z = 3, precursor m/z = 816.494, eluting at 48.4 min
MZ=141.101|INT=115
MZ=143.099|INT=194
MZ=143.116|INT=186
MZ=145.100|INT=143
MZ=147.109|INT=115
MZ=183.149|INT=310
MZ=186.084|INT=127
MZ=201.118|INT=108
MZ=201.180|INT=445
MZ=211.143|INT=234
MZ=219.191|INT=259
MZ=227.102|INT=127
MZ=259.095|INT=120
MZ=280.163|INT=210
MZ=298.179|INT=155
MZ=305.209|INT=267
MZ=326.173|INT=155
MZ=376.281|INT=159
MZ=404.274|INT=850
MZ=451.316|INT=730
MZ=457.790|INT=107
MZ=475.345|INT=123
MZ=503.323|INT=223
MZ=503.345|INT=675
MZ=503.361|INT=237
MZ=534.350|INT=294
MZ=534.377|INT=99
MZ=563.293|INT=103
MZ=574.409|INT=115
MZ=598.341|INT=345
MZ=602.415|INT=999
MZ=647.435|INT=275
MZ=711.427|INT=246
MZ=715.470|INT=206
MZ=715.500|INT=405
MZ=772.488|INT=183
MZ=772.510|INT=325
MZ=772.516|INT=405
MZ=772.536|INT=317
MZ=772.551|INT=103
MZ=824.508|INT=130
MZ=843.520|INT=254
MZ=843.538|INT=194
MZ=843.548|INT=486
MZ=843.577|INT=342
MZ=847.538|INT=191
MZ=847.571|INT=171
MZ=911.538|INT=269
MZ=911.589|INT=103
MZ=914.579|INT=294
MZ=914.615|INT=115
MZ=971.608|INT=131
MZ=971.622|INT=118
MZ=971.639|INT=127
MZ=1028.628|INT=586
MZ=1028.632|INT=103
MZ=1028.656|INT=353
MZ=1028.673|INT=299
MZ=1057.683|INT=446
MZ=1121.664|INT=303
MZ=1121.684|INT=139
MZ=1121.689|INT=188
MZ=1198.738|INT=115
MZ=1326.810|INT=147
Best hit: (itraq8)-VVVLGAAGGIGQPLSLLM(ox)K(itraq8) (confidence 0.99)
Modifications: an iTRAQ 8-plex tag on the N-terminus, oxidation on M18 and an iTRAQ 8-plex tag on K19; Calculated mass: 2446.4807 Da; Backbone bonds with an ion: 16 of 18; Measured neutral mass: 2446.460 Da; Order taken from the database: I10-G11, P13-L14
Peak assignments: 186.084 -> internal AGG, 305.209 -> tag ion, 376.281 -> a1, 404.274 -> b1, 451.316 -> y1, 475.345 -> a2, 503.345 -> b2, 534.350 -> y2-64, 574.409 -> a3, 598.341 -> y2, 602.415 -> b3, 647.435 -> y3-64, 711.427 -> y3, 715.500 -> b4, 772.516 -> b5, 824.508 -> y4, 843.548 -> b6, 911.538 -> y5, 914.615 -> b7, 971.622 -> b8, 1028.632 -> b9, 1057.683 -> y7-64, 1121.689 -> y7, 1198.738 -> b11, 1326.810 -> b12

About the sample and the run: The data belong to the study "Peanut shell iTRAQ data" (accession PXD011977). The biological source of the sample is Arachis hypogaea. Sample conditions: run type: fraction series; material: shell; extract: high-pH reversed-phase peptide fraction; itraq channels: mixed treatment conditions. Proteins were cut into peptides with trypsin. Data were collected on TripleTOF 5600.